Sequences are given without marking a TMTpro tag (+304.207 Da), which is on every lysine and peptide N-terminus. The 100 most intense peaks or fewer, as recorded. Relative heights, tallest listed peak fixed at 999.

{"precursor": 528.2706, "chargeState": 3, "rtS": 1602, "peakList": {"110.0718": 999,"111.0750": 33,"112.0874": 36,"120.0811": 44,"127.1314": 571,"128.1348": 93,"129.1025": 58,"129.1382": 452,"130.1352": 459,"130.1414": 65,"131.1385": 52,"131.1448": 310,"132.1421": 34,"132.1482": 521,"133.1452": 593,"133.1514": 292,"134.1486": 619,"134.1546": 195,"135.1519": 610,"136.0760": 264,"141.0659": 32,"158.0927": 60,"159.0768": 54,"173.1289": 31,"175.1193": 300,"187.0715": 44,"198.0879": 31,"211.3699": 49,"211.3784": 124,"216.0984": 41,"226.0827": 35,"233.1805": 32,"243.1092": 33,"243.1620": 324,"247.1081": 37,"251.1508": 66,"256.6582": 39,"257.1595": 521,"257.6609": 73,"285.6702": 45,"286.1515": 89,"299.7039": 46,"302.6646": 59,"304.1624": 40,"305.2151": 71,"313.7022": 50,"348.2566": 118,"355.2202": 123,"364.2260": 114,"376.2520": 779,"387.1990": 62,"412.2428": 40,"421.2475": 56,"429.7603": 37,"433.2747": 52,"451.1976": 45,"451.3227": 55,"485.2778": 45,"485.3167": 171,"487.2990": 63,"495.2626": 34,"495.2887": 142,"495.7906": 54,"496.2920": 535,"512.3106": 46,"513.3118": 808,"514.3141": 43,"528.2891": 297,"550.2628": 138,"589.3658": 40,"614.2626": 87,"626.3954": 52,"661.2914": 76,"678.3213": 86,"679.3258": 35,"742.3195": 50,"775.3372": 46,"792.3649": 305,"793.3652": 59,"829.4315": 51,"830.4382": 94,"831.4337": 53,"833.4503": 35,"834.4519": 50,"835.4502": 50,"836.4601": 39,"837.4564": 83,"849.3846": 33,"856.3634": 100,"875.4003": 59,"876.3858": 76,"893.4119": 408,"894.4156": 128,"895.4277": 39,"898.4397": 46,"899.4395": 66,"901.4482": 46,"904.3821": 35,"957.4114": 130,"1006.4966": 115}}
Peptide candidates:
* AHLTNQYM(+15.99)Q(+0.98)R [0.99]
Mods: oxidation on M8 and deamidation on Q9; Elemental formula: C61[13C]7H108N18[15N]2O21S; Precursor error: +0.3 ppm; Cleavages seen: 9 of 9; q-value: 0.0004; Residues the ladder does not order: none
Assignments: 175.1193: y1, 304.1624: y2, 451.1976: y3, 614.2626: y4, 742.3195: y5, 856.3634: y6, 957.4114: y7, 376.2520: b1, 513.3118: b2, 257.1595: b2^2, 626.3954: b3, 313.7022: b3^2, 364.2260: b4^2, 421.2475: b5^2, 485.2778: b6^2, 158.0927: y1-NH3, 286.1515: y2-H2O, 387.1990: y3-CH4SO, 550.2628: y4-CH4SO, 678.3213: y5-CH4SO, 792.3649: y6-CH4SO, 893.4119: y7-CH4SO, 1006.4966: y8-CH4SO, 355.2202: b4-H2O^2, 412.2428: b5-H2O^2, 348.2566: a1, 485.3167: a2, 198.0879: TN-H2O internal, 216.0984: TN internal, 243.1092: NQ internal, 251.1508: HL internal, 110.0718: immonium H, 112.0874: immonium R-NH3, 136.0760: immonium Y, 305.2151: tag ion, 127.1314: reporter ion, 128.1348: reporter ion, 129.1382: reporter ion, 130.1352: reporter ion, 130.1414: reporter ion, 131.1385: reporter ion, 131.1448: reporter ion, 132.1421: reporter ion, 132.1482: reporter ion, 133.1452: reporter ion, 133.1514: reporter ion, 134.1486: reporter ion, 134.1546: reporter ion, 135.1519: reporter ion, 111.0750: immonium H M+1, 257.6609: b2^2 M+1, 514.3141: b2 M+1, 679.3258: y5-CH4SO M+1, 793.3652: y6-CH4SO M+1, 894.4156: y7-CH4SO M+1

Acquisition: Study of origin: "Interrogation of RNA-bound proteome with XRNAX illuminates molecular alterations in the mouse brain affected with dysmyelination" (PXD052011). The analysed material came from Mus musculus. The study used XRNAX RNA-protein interactome capture after UV crosslinking of mouse brain homogenates to profile RNA-bound proteins in dysmyelinated (shiverer) brain compared with wild type, alongside whole brain proteomics. Homogenization by cryo-pulverization or Dounce homogenization was also compared. Samples were TMT-multiplexed, so each run holds several conditions. Trizol phase separation; XRNAX interphase extraction after 254 nm UV crosslinking, silica purification, RNase A; trypsin digestion, on-column TMT labelling, high-pH fractionation; nano-LC PepMap C18, Q Exactive HF-X, HCD, data-dependent acquisition. Sample conditions: material: whole brain. Proteolysis: trypsin. For these measurements the instrument was Q Exactive HF-X and fragmentation was done by HCD.